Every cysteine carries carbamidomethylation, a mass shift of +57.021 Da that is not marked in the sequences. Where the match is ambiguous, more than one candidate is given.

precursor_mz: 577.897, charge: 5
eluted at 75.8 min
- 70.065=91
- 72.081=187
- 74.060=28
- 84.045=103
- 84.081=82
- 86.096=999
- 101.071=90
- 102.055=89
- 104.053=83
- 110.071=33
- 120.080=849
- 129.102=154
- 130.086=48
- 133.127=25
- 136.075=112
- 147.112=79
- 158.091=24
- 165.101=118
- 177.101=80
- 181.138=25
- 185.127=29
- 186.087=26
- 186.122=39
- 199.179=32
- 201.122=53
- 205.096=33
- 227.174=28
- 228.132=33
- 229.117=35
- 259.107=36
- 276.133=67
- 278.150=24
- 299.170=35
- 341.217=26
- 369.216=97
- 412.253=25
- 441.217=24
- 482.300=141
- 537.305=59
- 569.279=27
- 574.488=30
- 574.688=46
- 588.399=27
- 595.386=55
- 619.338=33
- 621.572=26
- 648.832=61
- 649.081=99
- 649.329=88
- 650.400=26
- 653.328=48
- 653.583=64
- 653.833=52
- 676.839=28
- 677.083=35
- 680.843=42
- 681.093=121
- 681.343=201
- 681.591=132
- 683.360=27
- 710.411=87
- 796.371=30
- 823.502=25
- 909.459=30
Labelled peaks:
70.07	immonium P
74.06	y1^2+
84.05	immonium E-H2O
84.08	immonium K-NH3
86.10	immonium L/I
101.07	immonium Q
102.06	immonium E
104.05	immonium M
120.08	immonium F
129.10	y1-H2O
130.09	y1-NH3
136.08	immonium Y
147.11	y1
186.12	internal GK
259.11	b2-NH3
276.13	b2
278.15	y2
441.22	y3
569.28	y4
574.49	parent-NH3^5+
574.69	parent-NH3^5+ iso1
683.36	y11^2+
Best candidate: FQESEERPKLFEELGKQIQQYMK (very likely)
Elemental formula: C129H201N33O40S | Monoisotopic mass: 2884.4429 Da | Organism: Homo sapiens | Neutral mass: 2884.449 Da

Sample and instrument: The sample is from Homo sapiens. Digestion was done with trypsin. The peptide ions were fragmented by HCD.